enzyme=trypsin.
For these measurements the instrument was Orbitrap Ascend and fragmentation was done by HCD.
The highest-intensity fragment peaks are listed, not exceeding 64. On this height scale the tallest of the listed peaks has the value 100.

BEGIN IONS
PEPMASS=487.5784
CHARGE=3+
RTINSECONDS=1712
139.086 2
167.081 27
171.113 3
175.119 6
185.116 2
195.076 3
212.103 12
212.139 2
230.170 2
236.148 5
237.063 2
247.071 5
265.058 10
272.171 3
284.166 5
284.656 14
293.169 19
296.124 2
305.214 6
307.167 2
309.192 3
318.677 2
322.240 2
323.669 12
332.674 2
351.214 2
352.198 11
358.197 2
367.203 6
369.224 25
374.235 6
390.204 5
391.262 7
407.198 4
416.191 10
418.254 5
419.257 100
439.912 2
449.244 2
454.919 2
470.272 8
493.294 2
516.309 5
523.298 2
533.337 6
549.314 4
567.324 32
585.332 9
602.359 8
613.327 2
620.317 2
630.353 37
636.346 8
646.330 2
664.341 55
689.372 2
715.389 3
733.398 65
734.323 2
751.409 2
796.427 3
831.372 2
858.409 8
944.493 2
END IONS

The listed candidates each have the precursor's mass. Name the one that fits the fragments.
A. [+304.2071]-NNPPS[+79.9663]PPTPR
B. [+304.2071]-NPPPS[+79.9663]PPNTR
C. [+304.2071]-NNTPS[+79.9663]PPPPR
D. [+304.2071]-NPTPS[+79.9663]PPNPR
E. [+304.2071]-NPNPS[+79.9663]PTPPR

Option: E; peptide: [+304.2071]-NPNPS[+79.9663]PTPPR.

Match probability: 0.99
Annotation: 175.119 y1 | 272.171 y2 | 369.224 y3 | 185.116 y3^2 | 470.272 y4 | 567.324 y5 | 284.166 y5^2 | 734.323 y6 | 831.372 y7 | 416.191 y7^2 | 419.257 b1 | 516.309 b2 | 630.353 b3 | 351.214 y3-H2O | 352.198 y3-NH3 | 549.314 y5-H2O | 636.346 y6-H3PO4 | 318.677 y6-H3PO4^2 | 733.398 y7-H3PO4 | 367.203 y7-H3PO4^2 | 944.493 y9-H3PO4 | 613.327 b3-NH3 | 796.427 b5-H3PO4 | 391.262 a1 | 602.359 a3 | 454.919 p-H3PO4^3 | 212.103 int. PN | 237.063 int. PS[+79.9663]-CO | 265.058 int. PS[+79.9663] | 305.214 whole tag